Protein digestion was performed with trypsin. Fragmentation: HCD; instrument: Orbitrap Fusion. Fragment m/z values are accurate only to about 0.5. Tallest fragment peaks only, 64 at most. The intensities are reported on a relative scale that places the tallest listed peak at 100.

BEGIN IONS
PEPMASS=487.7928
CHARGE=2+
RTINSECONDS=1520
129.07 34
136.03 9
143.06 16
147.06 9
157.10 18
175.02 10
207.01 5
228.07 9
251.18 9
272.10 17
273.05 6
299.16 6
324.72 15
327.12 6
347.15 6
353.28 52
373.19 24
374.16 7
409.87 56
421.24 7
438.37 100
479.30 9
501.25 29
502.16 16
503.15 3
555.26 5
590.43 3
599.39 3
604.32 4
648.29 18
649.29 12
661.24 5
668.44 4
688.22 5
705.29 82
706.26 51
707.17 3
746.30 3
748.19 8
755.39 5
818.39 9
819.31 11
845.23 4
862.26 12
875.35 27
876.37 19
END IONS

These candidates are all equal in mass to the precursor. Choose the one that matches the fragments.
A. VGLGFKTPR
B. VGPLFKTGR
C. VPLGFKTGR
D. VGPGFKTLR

Candidate A. Matches (b and y ions) = 15 for A, 6 for B, 3 for C and 6 for D.

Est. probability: 99%
Annotated peaks: 129.07 = a2, 157.10 = b2, 175.02 = y1, 251.18 = y4(2+), 272.10 = y2, 299.16 = a4, 324.72 = y5(2+), 327.12 = b4, 353.28 = y6(2+), 373.19 = y3, 374.16 = y3 isotope, 409.87 = y7(2+), 438.37 = y8(2+), 501.25 = y4, 648.29 = y5, 688.22 = y6-NH3, 705.29 = y6, 818.39 = y7, 875.35 = y8, 876.37 = y8 isotope